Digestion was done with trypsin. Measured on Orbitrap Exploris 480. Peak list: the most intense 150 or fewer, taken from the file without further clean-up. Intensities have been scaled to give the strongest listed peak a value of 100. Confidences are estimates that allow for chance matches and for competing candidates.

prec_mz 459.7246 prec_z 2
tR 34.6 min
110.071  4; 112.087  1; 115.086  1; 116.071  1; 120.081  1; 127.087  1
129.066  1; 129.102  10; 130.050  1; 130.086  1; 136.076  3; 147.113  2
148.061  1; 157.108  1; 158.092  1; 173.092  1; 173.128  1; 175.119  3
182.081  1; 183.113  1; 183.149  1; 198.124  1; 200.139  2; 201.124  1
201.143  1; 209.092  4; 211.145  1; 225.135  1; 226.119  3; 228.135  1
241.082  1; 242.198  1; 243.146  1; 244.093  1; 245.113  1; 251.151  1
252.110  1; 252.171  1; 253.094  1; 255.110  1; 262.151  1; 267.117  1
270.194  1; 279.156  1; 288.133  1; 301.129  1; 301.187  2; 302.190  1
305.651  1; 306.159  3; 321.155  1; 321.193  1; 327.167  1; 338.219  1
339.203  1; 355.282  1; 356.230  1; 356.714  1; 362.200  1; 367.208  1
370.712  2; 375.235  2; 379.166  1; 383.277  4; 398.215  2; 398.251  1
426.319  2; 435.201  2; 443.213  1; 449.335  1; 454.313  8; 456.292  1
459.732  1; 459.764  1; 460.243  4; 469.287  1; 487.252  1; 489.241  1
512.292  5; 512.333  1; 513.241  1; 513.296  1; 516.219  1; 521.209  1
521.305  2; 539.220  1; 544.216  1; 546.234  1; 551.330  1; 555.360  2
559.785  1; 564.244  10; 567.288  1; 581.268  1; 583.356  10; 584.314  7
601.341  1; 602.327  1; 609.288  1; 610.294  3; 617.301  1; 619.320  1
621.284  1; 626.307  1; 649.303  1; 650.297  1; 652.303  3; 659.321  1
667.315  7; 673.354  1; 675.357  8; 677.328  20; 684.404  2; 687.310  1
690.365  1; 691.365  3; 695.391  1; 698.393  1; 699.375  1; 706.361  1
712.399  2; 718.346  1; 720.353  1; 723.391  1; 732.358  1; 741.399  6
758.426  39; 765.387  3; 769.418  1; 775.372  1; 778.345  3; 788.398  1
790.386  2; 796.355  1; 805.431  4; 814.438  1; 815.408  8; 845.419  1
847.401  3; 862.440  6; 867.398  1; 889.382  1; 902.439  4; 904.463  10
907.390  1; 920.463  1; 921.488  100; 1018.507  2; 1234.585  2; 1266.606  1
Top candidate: AGDYHISR - strong
Modified residues: none
Elemental formula: C39H59N13O13
Matched intensity: 9%
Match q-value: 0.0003
Interpreted peaks: [(175.119, "y1 +R"), (262.151, "y2 +S"), (375.235, "y3 +I"), (512.292, "y4 +H"), (675.357, "y5 +Y"), (790.386, "y6 +D"), (847.401, "y7 +G"), (129.066, "b2 +AG"), (244.093, "b3 +D"), (544.216, "b5 +YH"), (157.108, "y1-H2O"), (158.092, "y1-NH3"), (516.219, "a5"), (110.071, "immonium H"), (112.087, "immonium R-NH3"), (136.076, "immonium Y"), (513.296, "y4 M+1")]